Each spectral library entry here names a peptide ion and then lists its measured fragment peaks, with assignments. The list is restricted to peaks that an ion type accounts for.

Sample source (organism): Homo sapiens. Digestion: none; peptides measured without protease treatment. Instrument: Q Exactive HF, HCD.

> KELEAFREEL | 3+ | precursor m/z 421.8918
101.11 12 a(1)
102.06 56 immonium E
120.08 100 immonium F
132.10 83 y(1)
240.13 38 b(2)-H2O
241.12 13 b(2)-NH3
243.13 18 y(2)-H2O
258.15 23 b(2)
304.18 5 int FR
353.22 15 b(3)-H2O
354.20 6 b(3)-NH3
371.23 38 b(3)
372.18 5 y(3)-H2O
415.19 5 int REE
437.74 7 b(7)^2+
482.26 9 b(4)-H2O
493.75 4 b(8)-NH3^2+
500.27 24 b(4)
502.26 10 b(8)^2+
504.26 5 int EAFR
528.28 12 y(4)-H2O
546.29 25 y(4)
557.78 6 b(9)-H2O^2+
558.28 6 b(9)-NH3^2+
562.26 10 int FREE
566.79 21 b(9)^2+
571.31 11 b(5)
675.35 12 y(5)-H2O
693.36 32 y(5)
746.38 11 y(6)-H2O
764.40 15 y(6)
875.43 23 y(7)-H2O
Match confidence: 99%

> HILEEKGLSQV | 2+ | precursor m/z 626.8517
101.07 4 immonium Q
102.06 3 immonium E
110.07 77 immonium H
143.12 3 int GL-CO
171.11 5 int GL
216.10 17 int SQ
223.16 100 a(2)
228.13 7 y(2)-H2O
229.12 10 y(2)-NH3
240.13 8 int EK-H2O
243.13 4 int LE
246.15 5 y(2)
251.15 66 b(2)
258.14 4 int EK
316.15 4 y(3)-NH3
333.18 4 y(3)
346.22 13 b(3)-H2O
364.23 6 b(3)
372.18 3 int LEE
493.28 6 b(4)
500.27 3 int LEEK
559.80 3 b(10)-NH3^2+
568.31 4 b(10)^2+
617.85 3 p-H2O^2+
618.34 3 p-NH3^2+
622.32 5 b(5)
631.38 5 y(6)
750.42 3 b(6)
760.43 4 y(7)
807.44 3 b(7)
889.46 4 y(8)
920.53 4 b(8)
984.54 3 y(9)-H2O
985.52 3 y(9)-NH3
1002.55 25 y(9)
1007.56 2 b(9)
1115.64 5 y(10)
Match confidence: 99%

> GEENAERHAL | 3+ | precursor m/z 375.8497
84.05 46 immonium E-H2O
86.10 40 immonium L/I
87.06 4 immonium N
102.06 58 immonium E
110.07 18 immonium H
132.10 27 y(1)
159.08 100 a(2)
187.07 41 b(2)
203.14 20 y(2)
226.08 12 int EN-H2O
244.09 5 int EN
348.69 11 y(6)^2+
397.20 8 y(7)-NH3^2+
405.71 19 y(7)^2+
461.23 29 y(8)-H2O^2+
470.24 21 y(8)^2+
496.30 7 y(4)
525.75 6 y(9)-H2O^2+
625.34 10 y(5)
696.38 14 y(6)
Match confidence: 99%

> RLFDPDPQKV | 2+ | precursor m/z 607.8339
84.05 8 immonium Q-NH3
84.08 44 immonium K-NH3
86.10 26 immonium L/I
101.07 8 immonium Q
120.08 11 immonium F
198.12 5 int PQ-CO
213.09 4 int DP
226.12 39 int PQ
229.15 6 y(2)-NH3
246.18 44 y(2)
257.16 3 int QK
354.21 15 int PQK
356.23 3 y(3)-H2O
357.21 3 y(3)-NH3
374.24 3 y(3)
417.26 3 b(3)
438.20 3 int PDPQ
453.28 4 y(4)-H2O
454.27 3 y(4)-NH3
471.29 46 y(4)
515.26 7 b(4)-NH3
532.29 95 b(4)
566.29 3 int PDPQK
599.32 3 p-NH3^2+
599.82 4 p-NH3^2+ M+1
683.37 12 y(6)
727.34 3 b(6)-NH3
744.37 100 b(6)
841.42 3 b(7)
941.48 10 a(8)
969.48 25 b(8)
Match confidence: 99%

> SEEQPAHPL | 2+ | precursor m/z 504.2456
70.07 38 immonium P
84.05 16 immonium E-H2O
86.10 30 immonium L/I
101.07 15 immonium Q
102.06 16 immonium E
110.07 65 immonium H
189.09 100 a(2)
199.07 6 b(2)-H2O
217.08 90 b(2)
229.15 40 y(2)
240.10 31 int EQ-H2O
258.11 16 int EQ
267.66 13 y(5)^2+
306.16 56 int PAH
346.12 15 b(3)
348.20 9 y(3)-H2O
366.21 17 y(3)
534.30 62 y(5)
645.34 15 y(6)-NH3
773.40 6 y(7)-H2O
791.40 9 y(7)
Match confidence: 99%

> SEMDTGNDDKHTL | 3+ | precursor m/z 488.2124
102.06 14 immonium E
104.05 26 immonium M
110.07 14 immonium H
132.10 10 y(1)
189.09 100 a(2)
199.07 7 b(2)-H2O
215.14 5 y(2)-H2O
217.08 55 b(2)
233.15 14 y(2)
348.12 5 b(3)
352.20 7 y(3)-H2O
370.21 10 y(3)
491.73 14 y(9)-H2O^2+
498.30 5 y(4)
500.74 12 y(9)^2+
549.25 9 y(10)-H2O^2+
558.26 11 y(10)^2+
613.33 5 y(5)
614.77 7 y(11)-H2O^2+
623.77 7 y(11)^2+
842.40 4 y(7)
899.42 8 y(8)
1000.47 5 y(9)
Match confidence: 99%